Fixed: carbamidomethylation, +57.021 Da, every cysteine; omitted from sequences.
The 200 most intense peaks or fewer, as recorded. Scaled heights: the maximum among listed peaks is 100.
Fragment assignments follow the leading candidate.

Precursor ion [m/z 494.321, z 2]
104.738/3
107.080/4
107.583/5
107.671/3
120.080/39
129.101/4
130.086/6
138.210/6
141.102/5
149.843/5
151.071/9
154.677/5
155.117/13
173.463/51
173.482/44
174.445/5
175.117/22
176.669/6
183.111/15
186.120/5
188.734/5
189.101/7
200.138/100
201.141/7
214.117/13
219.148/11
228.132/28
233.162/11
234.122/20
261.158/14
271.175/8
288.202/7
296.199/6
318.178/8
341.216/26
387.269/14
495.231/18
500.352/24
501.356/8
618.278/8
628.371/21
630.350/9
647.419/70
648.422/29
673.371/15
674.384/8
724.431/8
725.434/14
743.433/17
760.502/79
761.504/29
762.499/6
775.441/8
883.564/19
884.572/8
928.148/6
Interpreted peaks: 175.117 (y1), 288.202 (y2), 387.269 (y3), 500.352 (y4), 647.419 (y5), 760.502 (y6), 228.132 (b2), 341.216 (b3), 271.175 (y2-NH3), 200.138 (a2), 233.162 (int LF-CO), 261.158 (int LF), 120.080 (immonium F), 201.141 (a2 13C), 501.356 (y4 13C), 648.422 (y5 13C), 761.504 (y6 13C)
Peptide matches:
1. NLLFIVLR (confidence 99%)
Calculated monoisotopic mass: 986.6277 Da
Matched intensity: 55%
Neutral mass: 986.627 Da

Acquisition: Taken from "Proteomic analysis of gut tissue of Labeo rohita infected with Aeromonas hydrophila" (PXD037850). The biological material was derived from Labeo rohita. Sample details: material: intestine tissue; treatment: vehicle (PBS injection); time: 48 hours post infection. Protease used: trypsin. Instrument and fragmentation method: Orbitrap Fusion, HCD.